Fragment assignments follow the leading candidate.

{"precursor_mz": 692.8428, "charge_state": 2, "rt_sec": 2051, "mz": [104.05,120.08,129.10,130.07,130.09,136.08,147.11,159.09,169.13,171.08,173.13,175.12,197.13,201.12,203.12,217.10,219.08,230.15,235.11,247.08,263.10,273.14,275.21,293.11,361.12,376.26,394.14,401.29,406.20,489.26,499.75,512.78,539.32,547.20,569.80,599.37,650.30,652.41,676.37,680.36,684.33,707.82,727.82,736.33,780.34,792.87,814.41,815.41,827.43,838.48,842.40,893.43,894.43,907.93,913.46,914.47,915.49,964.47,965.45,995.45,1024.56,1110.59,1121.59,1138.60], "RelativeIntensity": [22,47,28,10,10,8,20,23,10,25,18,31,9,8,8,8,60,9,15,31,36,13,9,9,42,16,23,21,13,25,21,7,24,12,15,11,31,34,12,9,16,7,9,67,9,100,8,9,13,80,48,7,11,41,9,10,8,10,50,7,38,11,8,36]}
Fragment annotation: y1 at 147.11, y2 at 275.21, y3 at 376.26, y4 at 539.32, y5 at 652.41, y6 at 838.48, y7 at 1024.56, y7++ at 512.78, y8 at 1138.60, y8++ at 569.80, b2 at 247.08, b3 at 361.12, b4 at 547.20, y1-H2O at 129.10, y1-NH3 at 130.09, a2 at 219.08, precursor-NH3++ at 684.33, imm M at 104.05, imm Y at 136.08, imm W at 159.09
Peptide: DMNWWLYTKK [0.99]
PTMs: none; Molecular formula: C66H93N15O16S; Share of listed intensity explained: 38%; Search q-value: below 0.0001; From protein: GCN5-related N-acetyltransferase (Celly_0936, F0RDL9); Residues: 219-228; Taxon: Cellulophaga lytica; Measured neutral mass: 1383.671 Da; Order taken from the database: D1-M2

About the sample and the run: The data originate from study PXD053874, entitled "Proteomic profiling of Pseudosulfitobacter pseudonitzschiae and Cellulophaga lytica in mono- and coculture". Species in the dataset: Cellulophaga lytica and Pseudosulfitobacter pseudonitzschiae. Experimental condition: material: cells from agar colonies; medium: RMAR agar (1.2% agar). enzyme=trypsin. MS instrument: Orbitrap Exploris 480 | fragmentation: HCD.